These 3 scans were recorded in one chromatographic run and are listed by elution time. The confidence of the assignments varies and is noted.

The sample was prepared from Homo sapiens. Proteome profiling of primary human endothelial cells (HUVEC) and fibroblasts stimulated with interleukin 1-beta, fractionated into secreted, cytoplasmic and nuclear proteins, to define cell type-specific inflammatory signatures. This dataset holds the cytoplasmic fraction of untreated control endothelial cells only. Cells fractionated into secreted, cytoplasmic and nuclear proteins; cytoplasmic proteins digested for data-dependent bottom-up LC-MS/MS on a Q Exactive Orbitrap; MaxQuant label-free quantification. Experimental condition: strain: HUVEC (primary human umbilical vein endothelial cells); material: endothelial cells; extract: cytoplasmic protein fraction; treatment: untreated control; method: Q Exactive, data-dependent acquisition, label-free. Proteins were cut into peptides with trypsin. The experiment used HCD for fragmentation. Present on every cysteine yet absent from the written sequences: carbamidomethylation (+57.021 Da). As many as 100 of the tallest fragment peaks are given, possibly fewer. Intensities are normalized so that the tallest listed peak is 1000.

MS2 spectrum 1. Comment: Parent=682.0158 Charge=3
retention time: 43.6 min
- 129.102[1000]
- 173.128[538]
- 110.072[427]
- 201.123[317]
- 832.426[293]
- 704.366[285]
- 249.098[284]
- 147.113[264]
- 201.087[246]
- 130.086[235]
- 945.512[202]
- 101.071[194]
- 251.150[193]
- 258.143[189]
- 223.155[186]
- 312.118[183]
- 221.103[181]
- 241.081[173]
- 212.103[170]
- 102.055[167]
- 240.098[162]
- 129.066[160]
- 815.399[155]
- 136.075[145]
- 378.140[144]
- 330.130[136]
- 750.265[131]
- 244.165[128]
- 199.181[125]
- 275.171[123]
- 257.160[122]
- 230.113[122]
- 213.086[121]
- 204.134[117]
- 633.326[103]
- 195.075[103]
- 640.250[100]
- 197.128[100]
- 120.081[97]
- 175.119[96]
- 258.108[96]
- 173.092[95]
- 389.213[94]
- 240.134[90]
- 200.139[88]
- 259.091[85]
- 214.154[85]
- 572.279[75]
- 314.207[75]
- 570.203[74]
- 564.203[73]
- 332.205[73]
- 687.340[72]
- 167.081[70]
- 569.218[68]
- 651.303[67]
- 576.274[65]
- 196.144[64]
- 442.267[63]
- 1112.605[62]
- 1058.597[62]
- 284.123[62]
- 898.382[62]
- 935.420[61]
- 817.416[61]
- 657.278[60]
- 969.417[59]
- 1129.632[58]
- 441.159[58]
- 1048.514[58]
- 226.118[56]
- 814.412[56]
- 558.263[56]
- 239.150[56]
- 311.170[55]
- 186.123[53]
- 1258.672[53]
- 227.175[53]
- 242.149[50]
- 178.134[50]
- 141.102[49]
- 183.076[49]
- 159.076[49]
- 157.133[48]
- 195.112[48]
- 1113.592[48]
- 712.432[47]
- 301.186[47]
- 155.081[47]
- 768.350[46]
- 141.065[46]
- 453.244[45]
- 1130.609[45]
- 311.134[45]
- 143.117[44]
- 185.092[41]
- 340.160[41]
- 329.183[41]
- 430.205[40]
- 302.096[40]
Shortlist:
- QEAEEAKEALLQASRDQK | very strong
Peaks accounted for: 101.071 (a1), 102.055 (imm E), 129.102 (y1-H2O), 130.086 (y1-NH3), 147.113 (y1), 230.113 (a2), 240.098 (b2-H2O), 241.081 (b2-NH3), 257.160 (y2-H2O), 258.108 (b2), 258.143 (y2-NH3), 275.171 (y2), 311.134 (b3-H2O), 311.170 (EAK-H2O internal), 312.118 (b3-NH3), 329.183 (EAK internal), 330.130 (EAE internal), 430.205 (ASRD internal), 441.159 (b4-NH3), 442.267 (KEAL internal), 569.218 (b5-H2O), 570.203 (b5-NH3), 633.326 (y5), 640.250 (b6-H2O), 687.340 (y6-NH3), 704.366 (y6), 768.350 (b7-H2O), 814.412 (y7-H2O), 815.399 (y7-NH3), 832.426 (y7), 898.382 (b8-NH3), 945.512 (y8), 969.417 (b9-NH3), 1058.597 (y9), 1112.605 (y10-NH3), 1129.632 (y10), 1258.672 (y11)

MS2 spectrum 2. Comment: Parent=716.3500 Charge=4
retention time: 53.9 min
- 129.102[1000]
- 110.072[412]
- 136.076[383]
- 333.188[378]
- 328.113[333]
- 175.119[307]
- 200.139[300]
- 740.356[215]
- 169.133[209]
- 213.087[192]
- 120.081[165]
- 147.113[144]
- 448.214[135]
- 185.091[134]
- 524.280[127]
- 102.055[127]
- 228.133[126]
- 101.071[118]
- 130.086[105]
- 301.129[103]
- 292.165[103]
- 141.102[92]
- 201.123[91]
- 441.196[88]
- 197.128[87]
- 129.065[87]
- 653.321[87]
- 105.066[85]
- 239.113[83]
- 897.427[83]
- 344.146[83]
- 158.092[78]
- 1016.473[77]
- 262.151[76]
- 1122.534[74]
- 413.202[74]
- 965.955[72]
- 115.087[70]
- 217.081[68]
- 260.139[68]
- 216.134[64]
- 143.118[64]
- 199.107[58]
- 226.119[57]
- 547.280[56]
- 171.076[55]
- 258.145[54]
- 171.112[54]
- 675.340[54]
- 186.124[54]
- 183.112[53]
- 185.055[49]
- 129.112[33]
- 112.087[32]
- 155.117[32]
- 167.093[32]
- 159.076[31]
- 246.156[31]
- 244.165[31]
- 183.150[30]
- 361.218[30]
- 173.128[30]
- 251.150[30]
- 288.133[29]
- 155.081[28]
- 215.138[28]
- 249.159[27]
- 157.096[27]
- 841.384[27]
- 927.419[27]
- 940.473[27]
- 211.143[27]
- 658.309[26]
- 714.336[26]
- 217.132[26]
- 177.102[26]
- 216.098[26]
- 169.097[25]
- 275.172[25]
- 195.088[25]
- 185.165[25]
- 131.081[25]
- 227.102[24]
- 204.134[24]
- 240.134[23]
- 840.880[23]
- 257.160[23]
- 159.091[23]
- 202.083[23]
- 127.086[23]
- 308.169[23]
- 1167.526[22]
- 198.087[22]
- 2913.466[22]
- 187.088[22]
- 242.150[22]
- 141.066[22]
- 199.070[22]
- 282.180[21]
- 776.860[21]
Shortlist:
- VPDDIYKTHLENNRFGGSGSQVDSAR | strong
Peaks accounted for: 101.071 (imm Q), 102.055 (imm E), 110.072 (imm H), 112.087 (imm R-NH3), 120.081 (imm F), 129.112 (imm R), 136.076 (imm Y), 158.092 (y1-NH3), 169.133 (a2), 175.119 (y1), 197.128 (b2), 202.083 (GGS internal), 216.098 (y4-NH3++), 246.156 (y2), 328.113 (PDD internal), 333.188 (y3), 344.146 (DDI internal), 441.196 (PDDI internal), 448.214 (y4), 547.280 (y5), 653.321 (y13-H2O++), 658.309 (y6-NH3), 675.340 (y6), 840.880 (y16++), 841.384 (y16++ iso1), 897.427 (y17++), 965.955 (y18++), 1016.473 (y19++), 1167.526 (y12)

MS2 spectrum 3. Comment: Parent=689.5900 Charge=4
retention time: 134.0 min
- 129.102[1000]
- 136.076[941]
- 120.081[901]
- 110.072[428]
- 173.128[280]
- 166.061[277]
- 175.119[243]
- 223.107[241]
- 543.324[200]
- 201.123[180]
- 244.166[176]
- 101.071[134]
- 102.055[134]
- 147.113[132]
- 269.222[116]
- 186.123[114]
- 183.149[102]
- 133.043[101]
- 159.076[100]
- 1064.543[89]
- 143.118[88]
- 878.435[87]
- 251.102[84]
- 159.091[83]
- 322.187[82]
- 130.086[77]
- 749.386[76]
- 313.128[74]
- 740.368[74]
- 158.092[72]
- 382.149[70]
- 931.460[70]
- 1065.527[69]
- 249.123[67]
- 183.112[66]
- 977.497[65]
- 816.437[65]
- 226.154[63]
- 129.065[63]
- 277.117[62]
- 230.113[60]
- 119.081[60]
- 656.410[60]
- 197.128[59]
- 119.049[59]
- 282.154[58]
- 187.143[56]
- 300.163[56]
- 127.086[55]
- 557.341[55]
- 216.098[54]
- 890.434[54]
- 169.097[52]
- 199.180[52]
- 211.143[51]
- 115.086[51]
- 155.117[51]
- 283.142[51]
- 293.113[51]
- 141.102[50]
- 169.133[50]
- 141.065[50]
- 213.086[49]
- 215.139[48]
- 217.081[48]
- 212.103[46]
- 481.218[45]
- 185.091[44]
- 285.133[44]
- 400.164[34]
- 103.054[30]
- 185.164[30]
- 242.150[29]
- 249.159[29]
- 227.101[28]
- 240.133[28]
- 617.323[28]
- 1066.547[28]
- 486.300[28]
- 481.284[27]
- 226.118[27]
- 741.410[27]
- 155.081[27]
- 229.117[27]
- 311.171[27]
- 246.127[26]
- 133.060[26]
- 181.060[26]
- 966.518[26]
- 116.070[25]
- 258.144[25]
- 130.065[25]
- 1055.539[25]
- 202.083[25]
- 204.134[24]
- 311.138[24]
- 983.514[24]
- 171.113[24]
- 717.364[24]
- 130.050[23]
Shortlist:
- ISYSN[+0.9840]PVRQPLYEFEDCLGGGKPK | weak
- ISYSNPVRQ[+0.9840]PLYEFEDCLGGGKPK | very weak
The site of the modification is ambiguous.
Peaks accounted for (best match): 101.071 (imm Q), 102.055 (imm E), 120.081 (imm F), 129.102 (y1-H2O), 130.086 (y1-NH3), 133.043 (imm C(cam)), 136.076 (imm Y), 147.113 (y1), 173.128 (a2), 183.112 (b2-H2O), 201.123 (b2), 226.154 (y2-H2O), 244.166 (y2), 481.284 (PVRQ internal), 486.300 (y5), 543.324 (y6), 656.410 (y7), 816.437 (y8), 931.460 (y9)